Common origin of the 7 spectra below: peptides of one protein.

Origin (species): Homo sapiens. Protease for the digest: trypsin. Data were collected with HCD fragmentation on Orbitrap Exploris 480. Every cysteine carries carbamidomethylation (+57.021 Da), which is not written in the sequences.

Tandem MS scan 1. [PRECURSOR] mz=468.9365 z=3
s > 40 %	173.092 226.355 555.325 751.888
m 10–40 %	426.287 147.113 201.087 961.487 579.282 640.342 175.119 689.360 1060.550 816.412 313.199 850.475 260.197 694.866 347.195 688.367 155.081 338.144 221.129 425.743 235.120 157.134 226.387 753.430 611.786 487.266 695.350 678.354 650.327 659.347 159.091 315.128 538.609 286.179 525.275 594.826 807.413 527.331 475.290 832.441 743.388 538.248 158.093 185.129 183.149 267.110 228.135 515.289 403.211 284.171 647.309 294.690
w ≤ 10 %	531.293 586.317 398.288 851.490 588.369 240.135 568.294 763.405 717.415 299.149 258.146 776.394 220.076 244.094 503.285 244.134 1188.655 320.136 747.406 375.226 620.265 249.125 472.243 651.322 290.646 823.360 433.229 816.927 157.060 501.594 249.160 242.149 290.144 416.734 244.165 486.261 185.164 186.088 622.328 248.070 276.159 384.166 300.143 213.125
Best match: RGVLEPLENLHK - high
Matched peaks:
m/z 147.113: y1
m/z 284.171: y2
m/z 640.342: y5
m/z 753.430: y6
m/z 850.475: y7
m/z 425.743: y7^2
m/z 313.199: b3
m/z 426.287: b4
m/z 555.325: b5
m/z 622.328: y5-H2O
m/z 416.734: y7-H2O^2
m/z 398.288: a4
m/z 527.331: a5
Further peaks fit a co-eluting peptide: TAAENAEKVEDELKAEK, 4+, precursor 469.49. Ions: b2 173.092, y3 347.195, y4 475.290, y5 588.369, y6 717.415, y7 832.441, y8 961.487, y9 1060.550, y10 1188.655

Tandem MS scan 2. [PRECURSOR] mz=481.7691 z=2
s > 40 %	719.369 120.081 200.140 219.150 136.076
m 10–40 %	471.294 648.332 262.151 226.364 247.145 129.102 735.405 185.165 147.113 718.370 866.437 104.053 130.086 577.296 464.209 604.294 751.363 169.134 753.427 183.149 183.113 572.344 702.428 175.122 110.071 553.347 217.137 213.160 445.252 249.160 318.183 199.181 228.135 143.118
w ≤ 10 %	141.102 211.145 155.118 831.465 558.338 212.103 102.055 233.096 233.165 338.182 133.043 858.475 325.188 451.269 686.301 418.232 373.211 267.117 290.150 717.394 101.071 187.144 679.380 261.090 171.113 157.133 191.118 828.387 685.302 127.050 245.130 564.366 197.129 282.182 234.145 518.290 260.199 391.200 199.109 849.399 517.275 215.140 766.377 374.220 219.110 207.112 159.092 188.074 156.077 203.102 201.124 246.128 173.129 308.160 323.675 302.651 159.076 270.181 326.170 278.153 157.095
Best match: NLYTPNIK - high
Matched peaks:
m/z 147.113: y1
m/z 260.199: y2
m/z 471.294: y4
m/z 572.344: y5
m/z 735.405: y6
m/z 228.135: b2
m/z 391.200: b3
m/z 129.102: y1-H2O
m/z 130.086: y1-NH3
m/z 717.394: y6-H2O
m/z 831.465: y7-NH3
m/z 200.140: a2
m/z 325.188: int(PNI)
m/z 136.076: Y immonium

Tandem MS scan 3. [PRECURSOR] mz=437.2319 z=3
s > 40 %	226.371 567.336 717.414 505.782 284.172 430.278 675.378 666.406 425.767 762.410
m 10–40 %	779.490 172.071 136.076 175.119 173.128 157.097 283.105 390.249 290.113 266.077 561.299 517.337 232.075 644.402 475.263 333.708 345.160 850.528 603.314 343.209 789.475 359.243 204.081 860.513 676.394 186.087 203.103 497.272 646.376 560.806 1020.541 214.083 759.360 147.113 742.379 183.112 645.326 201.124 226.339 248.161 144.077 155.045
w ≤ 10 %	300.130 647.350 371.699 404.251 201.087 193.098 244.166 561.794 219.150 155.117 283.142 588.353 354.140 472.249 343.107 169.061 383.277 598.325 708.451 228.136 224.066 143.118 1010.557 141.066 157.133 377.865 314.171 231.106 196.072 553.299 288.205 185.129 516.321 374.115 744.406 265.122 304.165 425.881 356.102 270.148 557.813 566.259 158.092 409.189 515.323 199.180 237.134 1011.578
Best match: NGQCALVHAALR - high
Matched peaks:
m/z 175.119: y1
m/z 288.205: y2
m/z 359.243: y3
m/z 430.278: y4
m/z 567.336: y5
m/z 284.172: y5^2
m/z 666.406: y6
m/z 333.708: y6^2
m/z 779.490: y7
m/z 390.249: y7^2
m/z 850.528: y8
m/z 425.767: y8^2
m/z 1010.557: y9
m/z 505.782: y9^2
m/z 598.325: y11^2
m/z 172.071: b2
m/z 300.130: b3
m/z 158.092: y1-NH3
m/z 497.272: y9-NH3^2
m/z 561.299: y10-NH3^2
m/z 155.045: b2-NH3
m/z 283.105: b3-NH3
m/z 144.077: a2
m/z 345.160: int(CAL)

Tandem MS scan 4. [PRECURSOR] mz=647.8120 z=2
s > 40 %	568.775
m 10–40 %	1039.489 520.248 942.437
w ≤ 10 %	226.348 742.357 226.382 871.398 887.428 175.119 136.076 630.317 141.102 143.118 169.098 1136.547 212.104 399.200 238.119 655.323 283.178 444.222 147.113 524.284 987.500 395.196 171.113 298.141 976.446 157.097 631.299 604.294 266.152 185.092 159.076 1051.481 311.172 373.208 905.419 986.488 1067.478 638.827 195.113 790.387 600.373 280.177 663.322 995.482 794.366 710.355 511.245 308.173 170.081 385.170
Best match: ASPPAESMSVYR - high
Matched peaks:
m/z 175.119: y1
m/z 524.284: y4
m/z 655.323: y5
m/z 742.357: y6
m/z 871.398: y7
m/z 942.437: y8
m/z 1039.489: y9
m/z 520.248: y9^2
m/z 1136.547: y10
m/z 568.775: y10^2
m/z 159.076: b2
m/z 511.245: y9-H2O^2
m/z 238.119: b3-H2O
m/z 141.102: int(PA-CO)
m/z 157.097: int(SP-CO)
m/z 169.098: int(PA)
m/z 185.092: int(SP)
m/z 195.113: int(PP)
m/z 266.152: int(PPA)
m/z 298.141: int(PAE)
m/z 385.170: int(PAES)
m/z 395.196: int(PPAE)
m/z 136.076: Y immonium

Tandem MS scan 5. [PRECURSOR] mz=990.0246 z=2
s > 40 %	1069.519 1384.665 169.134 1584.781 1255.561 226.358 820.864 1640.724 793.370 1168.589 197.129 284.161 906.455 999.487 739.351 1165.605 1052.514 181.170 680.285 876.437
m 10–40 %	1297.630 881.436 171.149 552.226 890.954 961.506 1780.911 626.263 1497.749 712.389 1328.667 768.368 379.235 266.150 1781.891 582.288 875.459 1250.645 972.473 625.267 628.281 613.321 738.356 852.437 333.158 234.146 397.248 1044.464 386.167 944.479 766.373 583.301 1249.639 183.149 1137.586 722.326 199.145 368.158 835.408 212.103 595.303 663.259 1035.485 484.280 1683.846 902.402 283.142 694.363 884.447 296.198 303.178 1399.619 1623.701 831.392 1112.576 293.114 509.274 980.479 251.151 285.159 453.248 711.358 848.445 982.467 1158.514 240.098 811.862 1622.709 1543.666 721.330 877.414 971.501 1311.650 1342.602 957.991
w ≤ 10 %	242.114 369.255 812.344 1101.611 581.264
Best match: VVPVSLSEVYLLQCNMK - high
Matched peaks:
m/z 552.226: y4
m/z 680.285: y5
m/z 793.370: y6
m/z 906.455: y7
m/z 1069.519: y8
m/z 1168.589: y9
m/z 1297.630: y10
m/z 1384.665: y11
m/z 1497.749: y12
m/z 1584.781: y13
m/z 1683.846: y14
m/z 1780.911: y15
m/z 890.954: y15^2
m/z 199.145: b2
m/z 296.198: b3
m/z 663.259: y5-NH3
m/z 171.149: a2
m/z 266.150: int(PVS-H2O)
m/z 284.161: int(PVS)
m/z 397.248: int(PVSL)
m/z 484.280: int(PVSLS)
m/z 613.321: int(PVSLSE)

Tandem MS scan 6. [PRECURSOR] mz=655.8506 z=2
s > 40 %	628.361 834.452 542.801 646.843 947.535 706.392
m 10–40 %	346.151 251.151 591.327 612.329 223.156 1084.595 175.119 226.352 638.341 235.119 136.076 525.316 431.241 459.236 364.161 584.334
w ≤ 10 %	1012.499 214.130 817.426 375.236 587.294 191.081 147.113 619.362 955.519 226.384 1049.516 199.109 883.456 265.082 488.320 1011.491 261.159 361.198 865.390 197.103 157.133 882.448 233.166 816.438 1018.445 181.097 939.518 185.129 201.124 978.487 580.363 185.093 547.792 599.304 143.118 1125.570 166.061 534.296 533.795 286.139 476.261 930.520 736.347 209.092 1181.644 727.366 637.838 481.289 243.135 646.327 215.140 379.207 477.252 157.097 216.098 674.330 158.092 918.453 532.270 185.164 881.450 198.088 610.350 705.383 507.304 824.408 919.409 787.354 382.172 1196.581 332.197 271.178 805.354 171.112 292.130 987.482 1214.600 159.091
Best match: EPHLQSMLSLR - high
Matched peaks:
m/z 175.119: y1
m/z 375.236: y3
m/z 488.320: y4
m/z 619.362: y5
m/z 706.392: y6
m/z 834.452: y7
m/z 947.535: y8
m/z 1084.595: y9
m/z 542.801: y9^2
m/z 1181.644: y10
m/z 591.327: y10^2
m/z 364.161: b3
m/z 158.092: y1-NH3
m/z 271.178: y2-NH3
m/z 816.438: y7-H2O
m/z 817.426: y7-NH3
m/z 533.795: y9-H2O^2
m/z 209.092: b2-H2O
m/z 346.151: b3-H2O
m/z 459.236: b4-H2O
m/z 587.294: b5-H2O
m/z 674.330: b6-H2O
m/z 918.453: b8-H2O
m/z 199.109: a2
m/z 646.843: parent-H2O^2
m/z 198.088: int(QS-H2O)
m/z 201.124: int(LS)
m/z 216.098: int(QS)
m/z 223.156: int(HL-CO)
m/z 235.119: int(PH)
m/z 251.151: int(HL)
m/z 379.207: int(HLQ)
m/z 476.261: int(PHLQ)
m/z 534.296: y9-H2O^2+i

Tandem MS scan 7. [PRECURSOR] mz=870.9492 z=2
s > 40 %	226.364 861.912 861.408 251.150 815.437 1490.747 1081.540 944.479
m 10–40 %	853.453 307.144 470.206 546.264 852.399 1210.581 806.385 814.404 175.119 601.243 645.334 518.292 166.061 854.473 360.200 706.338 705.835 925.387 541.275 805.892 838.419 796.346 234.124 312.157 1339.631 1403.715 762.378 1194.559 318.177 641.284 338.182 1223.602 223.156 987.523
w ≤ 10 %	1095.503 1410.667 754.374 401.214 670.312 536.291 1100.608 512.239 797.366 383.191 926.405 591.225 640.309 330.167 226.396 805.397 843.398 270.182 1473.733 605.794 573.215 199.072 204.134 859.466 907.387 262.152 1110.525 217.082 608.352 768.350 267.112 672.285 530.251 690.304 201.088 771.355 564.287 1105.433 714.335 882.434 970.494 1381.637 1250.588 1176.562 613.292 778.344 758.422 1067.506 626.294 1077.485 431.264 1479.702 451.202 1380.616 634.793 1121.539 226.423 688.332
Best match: IHSSSEIQNNISLNGK - high
Matched peaks:
m/z 204.134: y2
m/z 318.177: y3
m/z 431.264: y4
m/z 518.292: y5
m/z 859.466: y8
m/z 987.523: y9
m/z 1100.608: y10
m/z 1403.715: y13
m/z 1490.747: y14
m/z 814.404: y15^2
m/z 251.150: b2
m/z 338.182: b3
m/z 641.284: b6
m/z 754.374: b7
m/z 882.434: b8
m/z 1110.525: b10
m/z 1223.602: b11
m/z 970.494: y9-NH3
m/z 805.397: y15-H2O^2
m/z 805.892: y15-NH3^2
m/z 223.156: a2
m/z 613.292: a6
m/z 312.157: int(SEI-H2O)
m/z 330.167: int(SEI)

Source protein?
Protein TANC2 (TANC2, Q9HCD6).